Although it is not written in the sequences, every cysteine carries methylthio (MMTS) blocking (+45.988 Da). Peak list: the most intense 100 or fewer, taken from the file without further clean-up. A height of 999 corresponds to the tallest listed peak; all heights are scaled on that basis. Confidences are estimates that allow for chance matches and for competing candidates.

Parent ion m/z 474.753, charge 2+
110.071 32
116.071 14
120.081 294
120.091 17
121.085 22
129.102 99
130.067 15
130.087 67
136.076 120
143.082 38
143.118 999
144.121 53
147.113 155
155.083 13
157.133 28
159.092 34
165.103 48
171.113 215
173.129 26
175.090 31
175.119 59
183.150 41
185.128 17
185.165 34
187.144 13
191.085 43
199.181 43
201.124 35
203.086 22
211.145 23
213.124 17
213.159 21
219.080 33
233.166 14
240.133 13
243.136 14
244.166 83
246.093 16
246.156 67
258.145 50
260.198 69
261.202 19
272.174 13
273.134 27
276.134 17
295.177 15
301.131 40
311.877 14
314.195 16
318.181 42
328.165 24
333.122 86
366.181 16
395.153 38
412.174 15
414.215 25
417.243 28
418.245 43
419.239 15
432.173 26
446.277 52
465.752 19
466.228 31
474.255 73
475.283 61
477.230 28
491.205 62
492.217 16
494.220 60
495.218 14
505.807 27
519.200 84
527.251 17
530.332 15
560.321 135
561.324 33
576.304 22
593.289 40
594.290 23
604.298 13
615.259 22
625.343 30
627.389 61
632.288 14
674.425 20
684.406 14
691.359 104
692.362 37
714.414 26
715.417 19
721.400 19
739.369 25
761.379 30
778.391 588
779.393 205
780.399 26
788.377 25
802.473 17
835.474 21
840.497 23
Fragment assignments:
147.11 y1
260.20 y2
446.28 y3
560.32 y4
691.36 y5
778.39 y6
171.11 b2
258.15 b3
129.10 y1-H2O
130.09 y1-NH3
240.13 b3-H2O
143.12 a2
465.75 parent-H2O++
173.13 LS-CO internal
191.09 SM-CO internal
201.12 LS internal
219.08 SM internal
273.13 NW-CO internal
301.13 NW internal
333.12 SMN internal
414.22 NWL internal
432.17 MNW internal
519.20 SMNW internal
159.09 immonium W
144.12 a2 13C
261.20 y2 13C
561.32 y4 13C
692.36 y5 13C
779.39 y6 13C
780.40 y6 13C2
Call: GLSMNWLK (99%)
Modified residues: none; Theoretical neutral mass: 947.4899 Da; Species: Rattus norvegicus; Precursor neutral mass: 947.491 Da

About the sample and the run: Organism: Rattus norvegicus. Proteins were proteolysed with trypsin. The fragmentation method was HCD, and the measurements were made on Orbitrap Exploris 480.